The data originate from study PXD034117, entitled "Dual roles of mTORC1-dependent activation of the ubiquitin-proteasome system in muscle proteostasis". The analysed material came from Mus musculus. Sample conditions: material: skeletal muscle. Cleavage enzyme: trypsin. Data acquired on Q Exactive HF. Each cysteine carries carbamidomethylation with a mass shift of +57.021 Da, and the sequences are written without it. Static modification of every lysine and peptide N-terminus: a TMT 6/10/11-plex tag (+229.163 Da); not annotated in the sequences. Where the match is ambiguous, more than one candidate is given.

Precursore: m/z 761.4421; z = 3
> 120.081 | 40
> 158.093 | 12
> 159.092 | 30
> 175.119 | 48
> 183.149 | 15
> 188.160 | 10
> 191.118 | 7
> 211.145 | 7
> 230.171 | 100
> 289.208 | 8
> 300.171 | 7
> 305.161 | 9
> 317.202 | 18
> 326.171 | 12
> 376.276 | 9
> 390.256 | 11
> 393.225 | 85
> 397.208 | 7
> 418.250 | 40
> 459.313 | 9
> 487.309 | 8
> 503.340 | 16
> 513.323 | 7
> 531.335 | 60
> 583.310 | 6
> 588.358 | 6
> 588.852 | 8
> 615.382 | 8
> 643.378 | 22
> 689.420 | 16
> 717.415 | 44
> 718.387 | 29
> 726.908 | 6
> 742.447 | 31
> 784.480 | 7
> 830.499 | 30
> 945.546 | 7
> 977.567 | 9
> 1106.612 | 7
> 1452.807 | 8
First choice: STLWLFETKPLDAFR
Confidence: 99%
Modified residues: only the fixed ones | Chemical formula: C103[13C]8H170N22[15N]2O27 | Backbone bonds with an ion: 10 of 14 | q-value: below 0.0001 | Species: Mus musculus | Order not fixed by the main ion series: T8-K9, P10-D12, A13-F14
Ions assigned: 120.081: immonium F; 158.093: y1-NH3; 159.092: immonium W; 175.119: y1; 183.149: internal PL-CO; 211.145: internal PL; 230.171: intact tag; 289.208: a1; 300.171: internal LW; 305.161: y2-NH3; 317.202: b1; 326.171: internal PLD; 390.256: a2; 393.225: y3; 397.208: internal PLDA; 418.250: b2; 459.313: internal TK; 503.340: a3; 513.323: b3-H2O; 531.335: b3; 588.358: internal ETK; 588.852: y8^2+; 689.420: a4; 717.415: b4; 718.387: y6; 726.908: y10^2+; 830.499: b5; 945.546: b12^2+; 977.567: b6; 1106.612: b7; 1452.807: y10